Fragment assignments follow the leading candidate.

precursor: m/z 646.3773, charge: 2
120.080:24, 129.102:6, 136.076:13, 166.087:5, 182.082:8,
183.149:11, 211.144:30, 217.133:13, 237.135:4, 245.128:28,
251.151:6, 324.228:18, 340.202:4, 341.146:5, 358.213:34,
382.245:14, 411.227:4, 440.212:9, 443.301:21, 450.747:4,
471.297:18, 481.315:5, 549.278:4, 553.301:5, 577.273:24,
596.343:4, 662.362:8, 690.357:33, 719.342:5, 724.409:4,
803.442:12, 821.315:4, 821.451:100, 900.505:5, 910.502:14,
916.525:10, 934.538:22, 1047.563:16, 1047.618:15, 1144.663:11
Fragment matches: 382.245 -> y3 | 481.315 -> y4 | 596.343 -> y5 | 821.451 -> y7 | 411.227 -> y7^2 | 934.538 -> y8 | 1047.618 -> y9 | 1144.663 -> y10 | 245.128 -> b2 | 358.213 -> b3 | 471.297 -> b4 | 910.502 -> b8 | 1047.563 -> b9 | 803.442 -> y7-H2O | 916.525 -> y8-H2O | 340.202 -> b3-H2O | 217.133 -> a2 | 443.301 -> a4 | 183.149 -> PL-CO internal | 211.144 -> PL internal | 237.135 -> VH internal | 251.151 -> HL internal | 324.228 -> PLL internal | 341.146 -> PQD internal | 440.212 -> PQDV internal | 577.273 -> PQDVH internal | 690.357 -> PQDVHL internal | 120.080 -> Imm-F
Proposed peptides: {"FPLLPQDVHLL": 0.99}
Chemical formula: C63H98N14O15
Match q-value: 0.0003
Protein's organism: Homo sapiens
Precursor neutral mass: 1290.740 Da
Stretches of unproven order: P5-Q6

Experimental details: The sample was sourced from Homo sapiens. The sample: strain: C1R.B*35:01; material: B-lymphoblastoid cells; genotype: transfected with HLA-B*35:01; treatment: uninfected; extract: HLA class I peptides immunopurified with W6/32 antibody; fraction: pool 8. Digestion: none; peptides measured without protease treatment. Spectra from Q Exactive.